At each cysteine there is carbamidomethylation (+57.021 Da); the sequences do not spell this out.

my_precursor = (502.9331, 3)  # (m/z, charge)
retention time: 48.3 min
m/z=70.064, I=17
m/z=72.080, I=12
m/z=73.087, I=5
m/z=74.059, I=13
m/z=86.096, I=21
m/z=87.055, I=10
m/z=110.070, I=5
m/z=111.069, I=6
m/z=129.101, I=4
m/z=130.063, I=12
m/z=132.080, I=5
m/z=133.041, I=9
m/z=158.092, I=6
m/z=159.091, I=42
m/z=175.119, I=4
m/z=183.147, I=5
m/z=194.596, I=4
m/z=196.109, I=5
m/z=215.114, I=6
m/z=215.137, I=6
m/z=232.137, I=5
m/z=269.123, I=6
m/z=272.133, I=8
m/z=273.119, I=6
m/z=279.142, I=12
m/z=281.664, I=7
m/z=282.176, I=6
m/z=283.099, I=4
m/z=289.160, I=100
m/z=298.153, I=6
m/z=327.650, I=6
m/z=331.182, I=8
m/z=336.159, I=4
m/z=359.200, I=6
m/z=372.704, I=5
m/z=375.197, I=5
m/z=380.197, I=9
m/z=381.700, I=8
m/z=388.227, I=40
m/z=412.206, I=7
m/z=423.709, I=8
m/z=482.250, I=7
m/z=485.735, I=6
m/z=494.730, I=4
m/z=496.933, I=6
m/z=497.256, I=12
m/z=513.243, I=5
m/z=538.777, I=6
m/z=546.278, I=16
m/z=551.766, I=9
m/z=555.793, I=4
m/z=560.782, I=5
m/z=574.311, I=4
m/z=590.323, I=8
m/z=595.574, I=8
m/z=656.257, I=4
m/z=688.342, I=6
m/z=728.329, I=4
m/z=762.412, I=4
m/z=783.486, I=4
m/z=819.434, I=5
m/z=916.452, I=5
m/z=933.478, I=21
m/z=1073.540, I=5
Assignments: 175.12 = y1 +R | 232.14 = y2 +G | 289.16 = y3 +G | 388.23 = y4 +V | 574.31 = y5 +W | 688.34 = y6 +N | 423.71 = y8^2+ +TG | 380.20 = b3 +LEH | 590.32 = b5 +PI | 331.18 = b6^2+ +A | 762.41 = b7 +T | 819.43 = b8 +G | 933.48 = b9 +N | 158.09 = y1-17 | 215.11 = y2-17 | 272.13 = y3-17 | 279.14 = y5-17^2+ | 336.16 = y6-17^2+ | 555.79 = y11-17^2+ | 372.70 = b7-18^2+ | 916.45 = b9-17 | 551.77 = b10-17^2+ | 215.14 = a2 | 496.93 = precursor-18^3+ | 497.26 = precursor-17^3+ | 273.12 = internal TGN | 70.06 = immonium P | 72.08 = immonium V | 74.06 = immonium T | 86.10 = immonium L/I | 87.06 = immonium N | 110.07 = immonium H | 159.09 = immonium W
Best match: LEHPIATGNWVGGR [high]
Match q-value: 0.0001
From protein: DNA-directed RNA polymerase (rpoB'', I3R1G0)
Organism: Haloferax mediterranei

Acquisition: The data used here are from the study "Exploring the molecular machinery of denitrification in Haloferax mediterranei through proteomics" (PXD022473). Derived from Haloferax mediterranei ATCC 33500. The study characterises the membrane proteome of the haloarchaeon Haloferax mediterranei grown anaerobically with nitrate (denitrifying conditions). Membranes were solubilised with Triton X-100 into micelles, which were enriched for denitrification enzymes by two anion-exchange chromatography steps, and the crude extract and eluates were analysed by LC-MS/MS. Sample details: strain: R-4 (ATCC 33500); material: membrane fraction (detergent micelles); genotype: wild type; treatment: anaerobic with 50 mM nitrate (denitrifying); time: 6 days anaerobic incubation; medium: 20% salt water with 0.5% yeast extract; extract: Triton X-100 solubilised membrane proteins; method: reversed-phase peptide LC, positive ESI QTOF, Auto MS/MS. The peptides result from digestion with trypsin. Fragmentation method: CID.